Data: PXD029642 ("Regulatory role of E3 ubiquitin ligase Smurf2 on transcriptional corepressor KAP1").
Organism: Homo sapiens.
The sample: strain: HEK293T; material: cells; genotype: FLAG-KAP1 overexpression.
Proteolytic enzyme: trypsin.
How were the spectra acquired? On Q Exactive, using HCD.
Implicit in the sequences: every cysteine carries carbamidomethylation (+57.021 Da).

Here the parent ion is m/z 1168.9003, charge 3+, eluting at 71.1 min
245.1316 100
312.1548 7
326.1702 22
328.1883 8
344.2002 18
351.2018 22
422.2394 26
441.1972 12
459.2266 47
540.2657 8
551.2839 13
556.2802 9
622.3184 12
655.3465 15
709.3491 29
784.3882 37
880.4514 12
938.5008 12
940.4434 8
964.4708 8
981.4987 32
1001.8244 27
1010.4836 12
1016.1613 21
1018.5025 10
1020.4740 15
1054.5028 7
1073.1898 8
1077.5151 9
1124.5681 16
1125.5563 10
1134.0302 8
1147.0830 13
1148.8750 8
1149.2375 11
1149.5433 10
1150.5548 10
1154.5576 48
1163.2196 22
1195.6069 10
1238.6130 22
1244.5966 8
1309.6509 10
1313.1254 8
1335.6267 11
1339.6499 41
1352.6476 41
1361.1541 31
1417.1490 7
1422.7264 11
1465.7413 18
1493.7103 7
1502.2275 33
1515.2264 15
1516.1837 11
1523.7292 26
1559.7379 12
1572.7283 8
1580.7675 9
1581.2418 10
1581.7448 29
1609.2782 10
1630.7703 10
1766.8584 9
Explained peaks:
y3: 351.2018
y4: 422.2394
y5: 551.2839
y6: 622.3184
y7: 709.3491
y8: 880.4514
y9: 981.4987
y11: 1238.6130
y12: 1352.6476
y13: 1465.7413
y14: 1580.7675
y15: 1766.8584
y23²⁺: 1361.1541
y26²⁺: 1523.7292
y27²⁺: 1581.2418
y27³⁺: 1054.5028
y28²⁺: 1630.7703
b2: 245.1316
b3: 344.2002
b4: 459.2266
b5: 556.2802
b6: 655.3465
b7: 784.3882
b9: 1018.5025
b17²⁺: 1020.4740
b19²⁺: 1134.0302
b22²⁺: 1313.1254
y9-NH3: 964.4708
y10-NH3: 1150.5548
y24-NH3²⁺: 1417.1490
y26-NH3²⁺: 1515.2264
y27-NH3²⁺: 1572.7283
prec-NH3³⁺: 1163.2196
int VDP: 312.1548
int PVE: 326.1702
int IVD: 328.1883
int DPVE: 441.1972
y27²⁺ iso1: 1581.7448
Peptide: MIVDPVEPHGEMKFQWDLNAWTK[+43.0058]SAEAFGK
Confidence in the match: 0.90
Also possible: none
Modified residues: carbamylation on K23
Elemental formula: C159H234N40O46S2
Calculated mass: 3503.6642 Da
Backbone bonds with an ion: 19 of 29
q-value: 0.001
Measured neutral mass: 3503.679 Da
Stretches of unproven order: M1-I2, P8-H9, G10-Q15, A20-W21, F28-K30